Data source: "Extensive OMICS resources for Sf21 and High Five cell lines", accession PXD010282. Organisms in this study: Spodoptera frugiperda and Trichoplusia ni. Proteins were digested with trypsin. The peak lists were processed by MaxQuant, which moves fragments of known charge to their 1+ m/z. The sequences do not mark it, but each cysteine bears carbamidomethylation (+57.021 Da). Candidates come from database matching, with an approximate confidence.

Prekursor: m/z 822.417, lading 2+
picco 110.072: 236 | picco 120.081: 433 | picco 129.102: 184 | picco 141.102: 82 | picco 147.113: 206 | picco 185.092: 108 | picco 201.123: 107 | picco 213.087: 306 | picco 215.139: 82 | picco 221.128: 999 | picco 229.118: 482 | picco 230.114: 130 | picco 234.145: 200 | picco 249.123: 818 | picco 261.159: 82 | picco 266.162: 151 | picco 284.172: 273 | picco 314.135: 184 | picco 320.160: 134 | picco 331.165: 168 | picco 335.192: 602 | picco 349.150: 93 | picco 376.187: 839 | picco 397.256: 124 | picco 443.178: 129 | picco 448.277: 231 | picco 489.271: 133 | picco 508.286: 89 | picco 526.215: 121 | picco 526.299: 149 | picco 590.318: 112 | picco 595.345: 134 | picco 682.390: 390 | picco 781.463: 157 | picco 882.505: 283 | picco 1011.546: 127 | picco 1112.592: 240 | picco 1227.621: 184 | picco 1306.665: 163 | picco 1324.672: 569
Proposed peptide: TFAPDTETVGVELHK
Chance of being right: 0.99
Modifications: none; Backbone bonds with an ion: 12 of 14; Measured neutral mass: 1642.819 Da; Residues the ladder does not order: T1-F2, G10-V11
Peak annotations: H immonium (110.072) | F immonium (120.081) | y1-H2O (129.102) | y1 (147.113) | internal PD-CO (185.092) | internal TV (201.123) | internal PD (213.087) | a2 (221.128) | internal VE (229.118) | b2 (249.123) | y2-H2O (266.162) | y2 (284.172) | internal PDT (314.135) | b3 (320.160) | y3 (397.256) | internal PDTE (443.178) | y4-H2O (508.286) | y4 (526.299) | y6 (682.390) | y7 (781.463) | y8 (882.505) | y9 (1011.546) | y10 (1112.592) | y11 (1227.621) | y12-H2O (1306.665) | y12 (1324.672)